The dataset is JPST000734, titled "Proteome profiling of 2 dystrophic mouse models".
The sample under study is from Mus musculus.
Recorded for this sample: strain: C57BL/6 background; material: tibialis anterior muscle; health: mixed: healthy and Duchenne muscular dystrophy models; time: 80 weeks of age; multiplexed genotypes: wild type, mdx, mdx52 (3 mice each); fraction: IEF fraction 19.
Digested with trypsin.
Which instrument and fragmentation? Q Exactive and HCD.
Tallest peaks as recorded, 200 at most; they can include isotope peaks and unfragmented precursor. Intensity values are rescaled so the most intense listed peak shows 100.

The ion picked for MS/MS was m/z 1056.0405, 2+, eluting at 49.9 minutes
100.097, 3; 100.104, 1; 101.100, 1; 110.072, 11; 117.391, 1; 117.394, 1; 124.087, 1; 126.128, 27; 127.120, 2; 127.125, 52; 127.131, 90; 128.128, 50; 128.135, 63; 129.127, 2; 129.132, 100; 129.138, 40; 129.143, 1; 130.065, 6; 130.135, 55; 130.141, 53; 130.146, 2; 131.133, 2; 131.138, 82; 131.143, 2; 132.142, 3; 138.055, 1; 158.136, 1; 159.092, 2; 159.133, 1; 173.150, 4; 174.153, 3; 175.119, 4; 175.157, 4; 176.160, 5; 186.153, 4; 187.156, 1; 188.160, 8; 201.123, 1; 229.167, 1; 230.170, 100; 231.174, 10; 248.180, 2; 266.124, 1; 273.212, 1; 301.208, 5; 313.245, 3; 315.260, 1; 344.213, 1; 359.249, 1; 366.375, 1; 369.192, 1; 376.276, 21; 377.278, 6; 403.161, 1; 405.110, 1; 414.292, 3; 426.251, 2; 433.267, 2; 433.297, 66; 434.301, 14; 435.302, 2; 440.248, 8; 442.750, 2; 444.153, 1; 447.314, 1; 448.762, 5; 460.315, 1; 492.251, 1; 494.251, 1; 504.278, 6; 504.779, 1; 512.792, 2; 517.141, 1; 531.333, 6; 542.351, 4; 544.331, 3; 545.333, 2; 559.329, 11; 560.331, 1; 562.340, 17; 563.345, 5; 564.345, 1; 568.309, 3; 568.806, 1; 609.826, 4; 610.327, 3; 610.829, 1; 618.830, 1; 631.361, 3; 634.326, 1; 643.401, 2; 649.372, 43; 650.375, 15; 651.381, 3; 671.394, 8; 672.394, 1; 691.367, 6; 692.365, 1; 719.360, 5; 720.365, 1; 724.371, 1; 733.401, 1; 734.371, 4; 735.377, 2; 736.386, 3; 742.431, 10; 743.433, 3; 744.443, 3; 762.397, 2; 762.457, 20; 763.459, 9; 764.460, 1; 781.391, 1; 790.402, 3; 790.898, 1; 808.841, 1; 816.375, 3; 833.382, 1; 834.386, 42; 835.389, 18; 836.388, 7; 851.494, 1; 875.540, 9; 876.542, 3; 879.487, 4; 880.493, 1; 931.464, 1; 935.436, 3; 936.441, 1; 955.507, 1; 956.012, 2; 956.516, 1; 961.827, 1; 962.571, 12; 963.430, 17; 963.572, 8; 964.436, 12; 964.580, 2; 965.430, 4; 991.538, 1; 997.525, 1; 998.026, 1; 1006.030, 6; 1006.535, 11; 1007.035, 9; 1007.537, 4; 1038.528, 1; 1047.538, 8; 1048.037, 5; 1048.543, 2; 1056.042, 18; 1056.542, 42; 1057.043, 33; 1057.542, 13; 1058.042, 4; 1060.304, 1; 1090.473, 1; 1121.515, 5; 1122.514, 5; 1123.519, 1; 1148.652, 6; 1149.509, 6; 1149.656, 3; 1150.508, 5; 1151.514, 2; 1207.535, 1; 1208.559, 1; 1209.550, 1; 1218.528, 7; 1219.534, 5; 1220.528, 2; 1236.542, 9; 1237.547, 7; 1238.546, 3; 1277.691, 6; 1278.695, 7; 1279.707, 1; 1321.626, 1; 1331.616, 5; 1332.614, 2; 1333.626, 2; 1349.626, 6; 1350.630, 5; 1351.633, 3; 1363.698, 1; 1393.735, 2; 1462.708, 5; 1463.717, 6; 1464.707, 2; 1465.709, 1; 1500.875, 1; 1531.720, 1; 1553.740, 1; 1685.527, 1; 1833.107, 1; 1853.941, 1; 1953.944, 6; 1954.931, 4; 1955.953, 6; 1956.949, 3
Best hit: (tmt)-TK(succ)C(cam)DEWSIISEGK(tmt), 0.90
Modifications: a TMT 6/10/11-plex tag on the N-terminus, succinylation on K2, carbamidomethylation on C3 and a TMT 6/10/11-plex tag on K13
Chemical formula: C86[13C]8H149N19[15N]2O31S
Precursor mass error: +0.3 ppm
Bonds covered: 11 of 12
Residues whose order the peaks leave open: T1-K2
Assignments: 126.13 tag reporter, 127.12 tag reporter, 127.13 tag reporter, 127.13 tag reporter, 128.13 tag reporter, 128.14 tag reporter, 129.13 tag reporter, 129.13 tag reporter, 129.14 tag reporter, 129.14 tag reporter, 130.14 tag reporter, 130.14 tag reporter, 130.15 tag reporter, 131.13 tag reporter, 131.14 tag reporter, 131.14 tag reporter, 132.14 tag reporter iso1, 159.09 imm. W, 201.12 int SI, 230.17 cleaved tag, 231.17 cleaved tag iso1, 359.25 y1-NH3, 376.28 y1, 377.28 y1 iso1, 403.16 int EWS, 405.11 int C(cam)DE, 433.30 y2, 434.30 y2 iso1, 435.30 y2 iso2, 531.33 a2, 544.33 y3-H2O, 545.33 y3-H2O iso1, 559.33 b2, 560.33 b2 iso1, 562.34 y3, 563.35 y3 iso1, 564.35 y3 iso2, 631.36 y4-H2O, 649.37 y4, 650.38 y4 iso1, 651.38 y4 iso2, 691.37 a3, 692.37 a3 iso1, 719.36 b3, 720.37 b3 iso1, 762.46 y5, 763.46 y5 iso1, 764.46 y5 iso2, 816.38 b4-H2O, 834.39 b4, 835.39 b4 iso1, 836.39 b4 iso2, 875.54 y6, 876.54 y6 iso1, 935.44 a5, 936.44 a5 iso1, 962.57 y7, 963.43 b5, 963.57 y7 iso1, 964.44 b5 iso1, 964.58 y7 iso2, 965.43 b5 iso2, 1056.04 parent++, 1056.54 parent++ iso1, 1057.04 parent++ iso2, 1057.54 parent++ iso3, 1121.52 a6, 1122.51 a6 iso1, 1123.52 a6 iso2, 1148.65 y8, 1149.51 b6, 1149.66 y8 iso1, 1150.51 b6 iso1, 1151.51 b6 iso2, 1218.53 b7-H2O, 1219.53 b7-H2O iso1, 1220.53 b7-H2O iso2, 1236.54 b7, 1237.55 b7 iso1, 1238.55 b7 iso2, 1277.69 y9, 1278.70 y9 iso1, 1279.71 y9 iso2, 1321.63 a8, 1331.62 b8-H2O, 1332.61 b8-H2O iso1, 1333.63 b8-H2O iso2, 1349.63 b8, 1350.63 b8 iso1, 1351.63 b8 iso2, 1462.71 b9, 1463.72 b9 iso1, 1531.72 b10-H2O